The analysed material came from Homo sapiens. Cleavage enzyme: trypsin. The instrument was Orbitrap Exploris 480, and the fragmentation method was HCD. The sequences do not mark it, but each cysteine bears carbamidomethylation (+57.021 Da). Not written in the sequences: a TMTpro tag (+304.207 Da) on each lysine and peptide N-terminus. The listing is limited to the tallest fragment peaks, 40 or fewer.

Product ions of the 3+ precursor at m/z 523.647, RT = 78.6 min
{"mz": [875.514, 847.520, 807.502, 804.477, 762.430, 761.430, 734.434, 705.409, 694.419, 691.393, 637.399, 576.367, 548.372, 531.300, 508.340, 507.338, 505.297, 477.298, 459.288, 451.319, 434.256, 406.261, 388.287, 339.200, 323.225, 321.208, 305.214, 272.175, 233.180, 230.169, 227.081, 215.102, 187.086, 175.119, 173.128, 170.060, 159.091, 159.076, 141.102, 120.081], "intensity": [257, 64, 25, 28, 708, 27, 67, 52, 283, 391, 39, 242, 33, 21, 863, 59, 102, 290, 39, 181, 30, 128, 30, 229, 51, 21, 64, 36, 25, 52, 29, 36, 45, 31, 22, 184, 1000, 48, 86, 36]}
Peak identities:
451.319 y1 +K
508.340 y2 +G
694.419 y3 +W
807.502 y4 +L
406.261 b1 +T
477.298 b2 +A
576.367 b3 +V
691.393 b4 +N(+0.98)
762.430 b5 +A
875.514 b6 +L
339.200 y3-17(2+)
459.288 b2-18
548.372 a3
734.434 a5
847.520 a6
215.102 int(VN(+0.98))
159.091 immonium W
305.214 intact tag
Ranking:
  TAVN(+0.98)ALWGK - 0.99
Molecular formula: C60[13C]14H119N13[15N]4O19; Backbone bonds with an ion: 8 of 8; Protein: Hemoglobin subunit delta (HBD, P02042); Location: 10-18; Protein's organism: Homo sapiens; Measured neutral mass: 1567.919 Da